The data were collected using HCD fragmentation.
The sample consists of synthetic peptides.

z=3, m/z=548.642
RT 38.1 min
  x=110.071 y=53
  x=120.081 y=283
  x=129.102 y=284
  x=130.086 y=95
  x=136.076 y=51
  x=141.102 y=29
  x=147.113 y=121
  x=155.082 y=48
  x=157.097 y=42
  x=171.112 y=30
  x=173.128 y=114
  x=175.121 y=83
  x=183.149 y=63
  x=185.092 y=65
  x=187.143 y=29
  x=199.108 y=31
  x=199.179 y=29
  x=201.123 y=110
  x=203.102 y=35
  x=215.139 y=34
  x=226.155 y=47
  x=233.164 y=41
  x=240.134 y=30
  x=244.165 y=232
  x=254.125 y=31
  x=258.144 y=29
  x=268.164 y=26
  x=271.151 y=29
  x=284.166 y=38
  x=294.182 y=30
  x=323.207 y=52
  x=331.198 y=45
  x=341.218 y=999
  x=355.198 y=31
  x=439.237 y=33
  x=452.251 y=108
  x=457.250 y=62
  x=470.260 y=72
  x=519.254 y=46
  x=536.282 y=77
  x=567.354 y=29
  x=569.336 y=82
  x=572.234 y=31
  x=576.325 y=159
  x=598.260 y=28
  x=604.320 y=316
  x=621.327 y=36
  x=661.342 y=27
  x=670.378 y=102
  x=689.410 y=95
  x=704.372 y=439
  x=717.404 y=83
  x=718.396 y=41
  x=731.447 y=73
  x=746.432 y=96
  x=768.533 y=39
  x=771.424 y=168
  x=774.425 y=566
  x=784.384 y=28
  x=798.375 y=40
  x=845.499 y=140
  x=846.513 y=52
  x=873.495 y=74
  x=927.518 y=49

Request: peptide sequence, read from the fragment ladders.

Since the precursor at m/z 548.642 has charge 3+, its neutral mass is 1642.904 Da.

y series, C-terminal residue first, counted from water plus a proton (19.018):
y1 147.113: +128.095 = K
y2 244.165: +97.052 = P
y3 341.218: +97.053 = P
y4 470.260: +129.042 = E
y6 670.378: +200.118 = a mass that would fit L/I + S, or T + V
y7 771.424: +101.046 = T
y? 927.518: +156.094 = a mass that would fit R, or G + V
What is left from the last y ion to MH+: 716.39 = unidentified residues

b ladder, starting at 1.007 for a proton, read from the N-terminus:
b2 271.151: +270.144 = a mass that would fit N + R
b? 457.250: +186.099 = a mass that would fit W, or S + V
b? 604.320: +147.070 = F
b? 717.404: +113.084 = L/I
b? 774.425: +57.021 = G
b? 873.495: +99.070 = V

Result: [270.144 Da][186.099 Da]FLGVT[200.118 Da]EPPK, incomplete where a mass is shown. I and L are not distinguished.

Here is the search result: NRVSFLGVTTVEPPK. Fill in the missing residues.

270.144 Da is NR, whose residues add up to 270.144.
186.099 Da is VS, whose residues add up to 186.100.
200.118 Da is TV, whose residues add up to 200.116.
Calculated mass 1642.904 Da; observed 1642.904 Da.

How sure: 99%
Fragment annotation: 120.08 = imm(F); 129.10 = y1-H2O; 130.09 = y1-NH3; 147.11 = y1; 157.10 = internal-GV; 171.11 = y3 2+; 173.13 = internal-VT-CO; 185.09 = internal-TT-H2O; 201.12 = internal-VT; 203.10 = internal-TT; 226.16 = y2-H2O; 240.13 = internal-GVT-H2O; 244.17 = y2; 254.13 = b2-NH3; 258.14 = internal-GVT; 271.15 = b2; 323.21 = y3-H2O; 341.22 = y3; 439.24 = b4-H2O; 452.25 = y4-H2O; 457.25 = b4; 470.26 = y4; 576.33 = a5; 604.32 = b5; 670.38 = y6; 689.41 = a6; 717.40 = b6; 746.43 = a7; 771.42 = y7; 774.43 = b7; 845.50 = a8; 873.50 = b8; 927.52 = y9